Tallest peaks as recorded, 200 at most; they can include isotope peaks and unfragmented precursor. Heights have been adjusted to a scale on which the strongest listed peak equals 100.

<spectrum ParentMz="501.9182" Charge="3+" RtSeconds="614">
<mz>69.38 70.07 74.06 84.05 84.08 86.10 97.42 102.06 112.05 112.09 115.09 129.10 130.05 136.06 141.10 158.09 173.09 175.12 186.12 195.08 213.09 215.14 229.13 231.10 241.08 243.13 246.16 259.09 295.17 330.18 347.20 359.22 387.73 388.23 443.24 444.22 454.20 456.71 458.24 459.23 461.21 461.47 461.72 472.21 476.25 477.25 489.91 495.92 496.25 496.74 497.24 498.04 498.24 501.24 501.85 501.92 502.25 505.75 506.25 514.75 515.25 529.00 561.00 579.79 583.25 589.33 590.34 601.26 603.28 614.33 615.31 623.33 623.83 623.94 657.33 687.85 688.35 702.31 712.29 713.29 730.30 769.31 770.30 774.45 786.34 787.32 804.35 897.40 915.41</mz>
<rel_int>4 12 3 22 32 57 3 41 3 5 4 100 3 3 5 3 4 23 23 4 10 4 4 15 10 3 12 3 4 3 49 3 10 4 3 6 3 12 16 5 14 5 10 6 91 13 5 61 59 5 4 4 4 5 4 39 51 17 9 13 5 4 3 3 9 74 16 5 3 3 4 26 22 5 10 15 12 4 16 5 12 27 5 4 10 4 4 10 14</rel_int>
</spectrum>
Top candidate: EEGREEGKLETAR
Confidence: firm
PTMs: none
Molecular formula: C60H102N20O25
Error: +0.2 ppm
Explained intensity: 79%
Species: Photorhabdus laumondii
Explained peaks: T immonium at 74.06, E-H2O immonium at 84.05, K-NH3 immonium at 84.08, L/I immonium at 86.10, a1 at 102.06, R-NH3 immonium at 112.09, y1-NH3 at 158.09, internal-TA at 173.09, y1 at 175.12, internal-GK at 186.12, internal-LE-CO at 215.14, y2-NH3 at 229.13, a2 at 231.10, b2-H2O at 241.08, internal-LE at 243.13, y2 at 246.16, b2 at 259.09, y5^2+ at 295.17, y3-NH3 at 330.18, y3 at 347.20, y6^2+ at 359.22, y7^2+ at 387.73, y7^2+ isotope at 388.23, y8-H2O^2+ at 443.24, a4 at 444.22, b4-H2O at 454.20, y4-H2O at 458.24, b4 at 472.21, y4 at 476.25, y4 isotope at 477.25, precursor-H2O^3+ at 495.92, precursor-H2O^3+ isotope at 496.25, precursor^3+ at 501.92, precursor^3+ isotope at 502.25, b9-H2O^2+ at 505.75, b9-H2O^2+ isotope at 506.25, b9^2+ at 514.75, b9^2+ isotope at 515.25, b5-H2O at 583.25, y5 at 589.33, y5 isotope at 590.34, b5 at 601.26, y11-H2O^2+ at 614.33, y11^2+ at 623.33, y11^2+ isotope at 623.83, y12^2+ at 687.85, y12^2+ isotope at 688.35, a6 at 702.31, b6-H2O at 712.29, b6-H2O isotope at 713.29, b6 at 730.30, b7-H2O at 769.31, b7-H2O isotope at 770.30, y7 at 774.45, b7 at 787.32, b8-H2O at 897.40, b8 at 915.41

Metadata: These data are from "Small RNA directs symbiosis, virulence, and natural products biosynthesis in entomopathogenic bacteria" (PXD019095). The specimen is from Photorhabdus laumondii. enzyme=trypsin. The instrument was Q Exactive.